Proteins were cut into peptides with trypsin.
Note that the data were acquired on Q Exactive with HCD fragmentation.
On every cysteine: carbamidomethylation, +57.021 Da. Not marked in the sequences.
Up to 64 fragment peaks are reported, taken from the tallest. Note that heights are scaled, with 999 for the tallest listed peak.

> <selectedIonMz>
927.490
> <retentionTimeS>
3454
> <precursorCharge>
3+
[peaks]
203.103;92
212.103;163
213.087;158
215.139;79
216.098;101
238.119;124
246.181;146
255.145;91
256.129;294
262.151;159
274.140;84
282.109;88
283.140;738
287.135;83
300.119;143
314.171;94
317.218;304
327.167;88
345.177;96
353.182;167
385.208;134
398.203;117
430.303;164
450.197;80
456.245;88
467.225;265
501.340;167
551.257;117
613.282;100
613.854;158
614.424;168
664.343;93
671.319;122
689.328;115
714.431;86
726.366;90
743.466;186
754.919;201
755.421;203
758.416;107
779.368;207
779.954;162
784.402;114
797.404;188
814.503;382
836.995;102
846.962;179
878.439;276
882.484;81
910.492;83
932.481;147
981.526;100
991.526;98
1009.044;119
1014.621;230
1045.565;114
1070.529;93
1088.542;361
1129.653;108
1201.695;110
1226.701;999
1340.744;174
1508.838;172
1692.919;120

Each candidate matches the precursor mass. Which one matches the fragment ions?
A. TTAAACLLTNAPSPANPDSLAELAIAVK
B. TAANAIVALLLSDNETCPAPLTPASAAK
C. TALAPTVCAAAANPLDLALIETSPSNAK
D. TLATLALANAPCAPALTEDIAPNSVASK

A.

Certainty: very high
Peak labels: 1226.701 -> y12+; 283.140 -> internal NAP; 814.503 -> y8+; 1088.542 -> b11+; 317.218 -> y3+; 256.129 -> b3-H2O+; 467.225 -> internal PSPAN; 1014.621 -> y10+; 755.421 -> y15++ iso1; 754.919 -> y15++; 743.466 -> y7+; 846.962 -> y17++; 1340.744 -> y13+; 1508.838 -> y15+; 614.424 -> y6+; 353.182 -> internal APSP; 501.340 -> y5+; 430.303 -> y4+; 212.103 -> internal NP; 213.087 -> internal PD; 613.854 -> y12++; 246.181 -> y2+; 300.119 -> internal PDS; 385.208 -> internal AELA; 671.319 -> b7-H2O+; 1692.919 -> y17+; 398.203 -> b5-H2O+; 689.328 -> b7+; 784.402 -> b8-H2O+; 1129.653 -> y11+; 216.098 -> internal TN; 613.282 -> internal PDSLAE; 345.177 -> b4+; 314.171 -> internal LAE; 1070.529 -> b11-H2O+; 203.103 -> b2+; 282.109 -> internal PDS-H2O; 327.167 -> b4-H2O+; 274.140 -> b3+; 287.135 -> internal TNA; 882.484 -> y18++; 215.139 -> internal LT